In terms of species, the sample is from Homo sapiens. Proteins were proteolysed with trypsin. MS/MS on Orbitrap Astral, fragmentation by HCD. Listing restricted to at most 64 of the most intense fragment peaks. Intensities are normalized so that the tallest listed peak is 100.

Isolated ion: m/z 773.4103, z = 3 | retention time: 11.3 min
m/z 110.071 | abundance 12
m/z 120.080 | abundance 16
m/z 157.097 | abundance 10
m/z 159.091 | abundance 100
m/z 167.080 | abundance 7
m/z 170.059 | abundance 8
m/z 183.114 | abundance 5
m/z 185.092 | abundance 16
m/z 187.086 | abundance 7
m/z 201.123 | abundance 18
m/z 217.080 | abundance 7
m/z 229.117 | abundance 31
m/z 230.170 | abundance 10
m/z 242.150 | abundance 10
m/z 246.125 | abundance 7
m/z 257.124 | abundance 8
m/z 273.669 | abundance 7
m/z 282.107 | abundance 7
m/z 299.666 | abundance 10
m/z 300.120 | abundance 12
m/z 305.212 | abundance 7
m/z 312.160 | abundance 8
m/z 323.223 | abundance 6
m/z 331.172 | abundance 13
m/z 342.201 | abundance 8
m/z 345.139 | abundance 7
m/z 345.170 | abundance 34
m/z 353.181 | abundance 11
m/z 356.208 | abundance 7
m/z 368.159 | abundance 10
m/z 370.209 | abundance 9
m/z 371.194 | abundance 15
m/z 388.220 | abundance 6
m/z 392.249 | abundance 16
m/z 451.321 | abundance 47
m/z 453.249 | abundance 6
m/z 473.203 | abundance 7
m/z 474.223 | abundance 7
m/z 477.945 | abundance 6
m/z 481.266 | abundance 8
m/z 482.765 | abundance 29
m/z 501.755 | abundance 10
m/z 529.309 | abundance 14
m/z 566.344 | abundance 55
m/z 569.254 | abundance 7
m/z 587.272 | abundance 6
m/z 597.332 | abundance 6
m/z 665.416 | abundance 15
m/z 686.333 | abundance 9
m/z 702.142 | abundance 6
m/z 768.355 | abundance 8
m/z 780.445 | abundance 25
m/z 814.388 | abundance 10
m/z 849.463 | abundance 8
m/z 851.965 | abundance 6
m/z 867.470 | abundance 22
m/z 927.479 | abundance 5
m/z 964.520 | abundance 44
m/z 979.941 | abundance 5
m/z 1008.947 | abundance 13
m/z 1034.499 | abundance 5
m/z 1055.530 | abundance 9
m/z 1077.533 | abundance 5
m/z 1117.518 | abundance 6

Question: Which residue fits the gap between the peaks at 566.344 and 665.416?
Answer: It works out to 99.072, which fits valine (V) (residue mass 99.068).

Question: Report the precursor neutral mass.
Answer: 2317.209 Da, the result of (m/z minus 1.00728) times 3.

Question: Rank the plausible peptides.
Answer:
  VELSEQQLQLWPSDVDK(+304.21): confident, 99%

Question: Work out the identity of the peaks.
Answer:
* 157.097 = internal PS-CO
* 159.091 = Imm-W
* 167.080 = internal PS-H2O
* 185.092 = internal PS
* 201.123 = a2
* 217.080 = internal SE
* 229.117 = b2
* 242.150 = internal QL
* 257.124 = internal QQ
* 282.107 = internal PSD-H2O
* 300.120 = internal PSD
* 305.212 = tag ion
* 342.201 = b3
* 345.139 = internal SEQ
* 370.209 = internal QQL
* 451.321 = y1
* 482.765 = y6++
* 566.344 = y2
* 665.416 = y3
* 686.333 = b6
* 780.445 = y4
* 814.388 = b7
* 849.463 = y5-H2O
* 867.470 = y5
* 927.479 = b8
* 964.520 = y6
* 1055.530 = b9

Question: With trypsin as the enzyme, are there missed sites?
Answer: No site was missed.

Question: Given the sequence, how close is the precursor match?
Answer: Computed m/z 773.4115, giving -1.5 ppm error.

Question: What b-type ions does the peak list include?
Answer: b2, b3, b6, b7, b8 and b9.

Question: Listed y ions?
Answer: y1, y2, y3, y4, y5 and y6.